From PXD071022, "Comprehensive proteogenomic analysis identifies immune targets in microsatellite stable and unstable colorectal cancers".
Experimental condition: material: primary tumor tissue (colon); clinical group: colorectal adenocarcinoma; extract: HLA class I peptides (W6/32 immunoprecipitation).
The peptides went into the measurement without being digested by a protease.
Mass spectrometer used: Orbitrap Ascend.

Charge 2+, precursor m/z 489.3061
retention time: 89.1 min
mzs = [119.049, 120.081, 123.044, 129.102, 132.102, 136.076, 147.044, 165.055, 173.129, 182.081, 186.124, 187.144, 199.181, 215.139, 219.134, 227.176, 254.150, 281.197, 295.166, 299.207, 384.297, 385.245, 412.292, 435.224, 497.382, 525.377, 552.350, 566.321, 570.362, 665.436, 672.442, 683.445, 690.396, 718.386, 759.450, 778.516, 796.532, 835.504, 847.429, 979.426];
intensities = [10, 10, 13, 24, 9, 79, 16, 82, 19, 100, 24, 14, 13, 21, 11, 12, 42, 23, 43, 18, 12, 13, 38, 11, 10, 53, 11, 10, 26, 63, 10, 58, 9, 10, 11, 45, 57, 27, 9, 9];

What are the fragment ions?
y1 182.081
y2 295.166
y5 566.321
b2 186.124
b3 299.207
b4 412.292
b5 525.377
b7 683.445
b8 796.532
y4-H2O 435.224
b3-H2O 281.197
b7-H2O 665.436
b8-H2O 778.516
a4 384.297
a5 497.382
internal TL-CO 187.144
internal LL-CO 199.181
internal TL 215.139
internal LL 227.176
internal LIGT 385.245
Y immonium 136.076

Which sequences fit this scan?
  GKLLIGTLY, probability 0.99